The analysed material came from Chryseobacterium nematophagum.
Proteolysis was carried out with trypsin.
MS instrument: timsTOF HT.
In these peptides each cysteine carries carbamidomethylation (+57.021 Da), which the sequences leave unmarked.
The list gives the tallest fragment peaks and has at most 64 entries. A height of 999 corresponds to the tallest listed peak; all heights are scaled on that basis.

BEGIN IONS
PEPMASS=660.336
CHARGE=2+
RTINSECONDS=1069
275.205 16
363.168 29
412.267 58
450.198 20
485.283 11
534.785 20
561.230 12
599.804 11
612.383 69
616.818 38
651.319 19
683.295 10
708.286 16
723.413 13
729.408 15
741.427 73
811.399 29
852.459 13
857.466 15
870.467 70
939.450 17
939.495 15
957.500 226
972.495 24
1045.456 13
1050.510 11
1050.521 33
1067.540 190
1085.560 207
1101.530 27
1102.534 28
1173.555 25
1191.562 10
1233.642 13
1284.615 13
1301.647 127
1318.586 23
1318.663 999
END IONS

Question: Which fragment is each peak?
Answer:
  957.500 y8
  1085.560 y9
  1067.540 y9-18
  741.427 y6
  870.467 y7
  612.383 y5
  412.267 y3
  616.818 y10^2
  363.168 b3
  1173.555 b10
  450.198 b4
  275.205 y2
  708.286 b6
  939.495 y8-18
  723.413 y6-18
  1045.456 b9
  852.459 y7-18
  561.230 b5-18

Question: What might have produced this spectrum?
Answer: SFQSEESIHKK (firm)

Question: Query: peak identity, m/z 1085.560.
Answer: m/z: 1085.560 | Ion: y9 | Description: the last 9 residues (QSEESIHKK), charge 1+

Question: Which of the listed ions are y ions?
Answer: y2, y3, y5, y6, y7, y8, y9 and y10.

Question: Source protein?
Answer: Flavin reductase family protein (D1631_15145, A0A3M7TJH5), residues 244 to 254 (not unique: other genes encoding it, 1).